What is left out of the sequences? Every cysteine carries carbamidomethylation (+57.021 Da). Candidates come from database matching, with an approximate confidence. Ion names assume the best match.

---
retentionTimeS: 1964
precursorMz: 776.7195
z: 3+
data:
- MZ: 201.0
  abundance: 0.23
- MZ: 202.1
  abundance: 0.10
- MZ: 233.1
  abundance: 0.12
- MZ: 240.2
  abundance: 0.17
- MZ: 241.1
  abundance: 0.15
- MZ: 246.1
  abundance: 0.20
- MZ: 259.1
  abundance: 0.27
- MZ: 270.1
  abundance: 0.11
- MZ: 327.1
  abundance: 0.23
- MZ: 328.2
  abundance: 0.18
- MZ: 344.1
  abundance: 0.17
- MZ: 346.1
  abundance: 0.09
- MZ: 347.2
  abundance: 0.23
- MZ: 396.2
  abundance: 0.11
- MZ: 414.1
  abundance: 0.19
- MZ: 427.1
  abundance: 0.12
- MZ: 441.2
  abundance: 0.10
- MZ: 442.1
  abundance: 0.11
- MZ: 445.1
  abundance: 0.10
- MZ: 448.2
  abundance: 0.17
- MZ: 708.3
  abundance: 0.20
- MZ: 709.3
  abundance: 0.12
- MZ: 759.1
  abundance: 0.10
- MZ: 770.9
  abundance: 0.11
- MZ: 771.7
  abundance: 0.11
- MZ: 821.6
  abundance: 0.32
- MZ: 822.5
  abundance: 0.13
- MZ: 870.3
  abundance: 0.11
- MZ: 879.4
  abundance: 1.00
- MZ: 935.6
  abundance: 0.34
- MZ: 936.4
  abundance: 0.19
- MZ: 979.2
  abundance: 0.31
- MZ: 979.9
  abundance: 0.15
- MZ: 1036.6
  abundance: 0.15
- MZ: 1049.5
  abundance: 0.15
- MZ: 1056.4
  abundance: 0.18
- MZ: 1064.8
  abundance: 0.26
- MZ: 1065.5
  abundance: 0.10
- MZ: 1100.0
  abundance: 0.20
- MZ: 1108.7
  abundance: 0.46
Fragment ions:
mz,ion
246.1,y(2)
347.2,y(3)
448.2,y(4)
708.3,y(6)
821.6,y(14)^2
879.4,y(15)^2
935.6,y(16)^2
979.2,y(17)^2
1064.8,y(19)^2
201.0,b(2)
441.2,b(5)-H2O
442.1,b(5)-NH3
344.1,a(4) or b(7)^2
Suggested sequence: LSGNSIDTNNGYRVEPYTTVK (0.99)
Mods: none
Elemental formula: C100H158N28O36
Share of listed intensity explained: 46%
Source protein: Poly(glycerol-phosphate) alpha-glucosyltransferase (tagE, P13484)
Position in protein: 640-660
Species: Bacillus subtilis
Order taken from the database: L1-S2, G3-N4, T8-E15, P16-Y17, V20-K21

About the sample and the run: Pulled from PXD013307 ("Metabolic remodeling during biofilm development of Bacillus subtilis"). Sample origin: Bacillus subtilis subsp. subtilis NCIB 3610 = ATCC 6051 = DSM 10. The sample: strain: NCIB 3610; material: pellicle biofilm cells; time: 32 h. The digesting enzyme was trypsin. How were the ions fragmented? By HCD. Expect fragment mass errors of up to 0.5 m/z.